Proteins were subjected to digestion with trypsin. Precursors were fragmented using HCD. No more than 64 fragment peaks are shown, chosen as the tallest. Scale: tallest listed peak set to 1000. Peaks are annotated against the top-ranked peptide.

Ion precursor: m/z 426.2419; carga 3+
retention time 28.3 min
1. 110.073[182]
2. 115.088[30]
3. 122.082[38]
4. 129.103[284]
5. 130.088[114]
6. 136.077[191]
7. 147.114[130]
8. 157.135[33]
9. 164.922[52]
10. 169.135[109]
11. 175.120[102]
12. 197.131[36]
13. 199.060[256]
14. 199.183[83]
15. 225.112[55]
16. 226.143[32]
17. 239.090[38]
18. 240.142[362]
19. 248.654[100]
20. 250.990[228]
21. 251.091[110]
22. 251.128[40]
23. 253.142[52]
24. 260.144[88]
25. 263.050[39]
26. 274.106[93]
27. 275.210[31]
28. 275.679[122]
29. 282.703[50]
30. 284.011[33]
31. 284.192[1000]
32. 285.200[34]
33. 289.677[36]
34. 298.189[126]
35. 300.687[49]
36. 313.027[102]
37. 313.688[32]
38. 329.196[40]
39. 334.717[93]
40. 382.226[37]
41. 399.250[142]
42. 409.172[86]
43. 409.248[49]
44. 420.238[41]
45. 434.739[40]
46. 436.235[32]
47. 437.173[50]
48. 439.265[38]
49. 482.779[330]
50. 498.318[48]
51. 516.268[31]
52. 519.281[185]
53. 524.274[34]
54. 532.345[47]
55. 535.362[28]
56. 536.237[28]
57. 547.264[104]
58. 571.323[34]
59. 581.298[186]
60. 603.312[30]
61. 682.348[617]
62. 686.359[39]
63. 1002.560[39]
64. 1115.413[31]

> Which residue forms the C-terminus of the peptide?
Lysine (K).

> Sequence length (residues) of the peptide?
Its length is 11 residues.

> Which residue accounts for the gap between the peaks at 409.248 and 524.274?
Measured gap 115.026 versus residue mass 115.027: a match to asparagine (N) with deamidation.

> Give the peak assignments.
y1 +K at 147.114; y3 +YV at 409.248; y4 +N(+0.98) at 524.274; y5 +G at 581.298; y6 +T at 682.348; b2 +RK at 285.200; b3 +N at 399.250; b4^2 +P at 248.654; b5^2 +V at 298.189; b8^2 +TGN(+0.98) at 434.739; b9^2 +Y at 516.268; y1-H2O at 129.103; y1-NH3 at 130.088; b3-NH3 at 382.226; b4-NH3^2 at 240.142; b5-NH3^2 at 289.677; precursor-H2O^3 at 420.238; internal TGN(+0.98) at 274.106; internal TGN(+0.98)Y at 437.173; imm. Y at 136.077

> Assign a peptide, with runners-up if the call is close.
#1 RKNPVTGN(+0.98)YVK: 0.99

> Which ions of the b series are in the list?
b2, b3, b4, b5, b8 and b9.

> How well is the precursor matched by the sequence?
The deviation from the calculated m/z of 426.2385 is +8.1 ppm.

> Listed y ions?
y1, y3, y4, y5 and y6.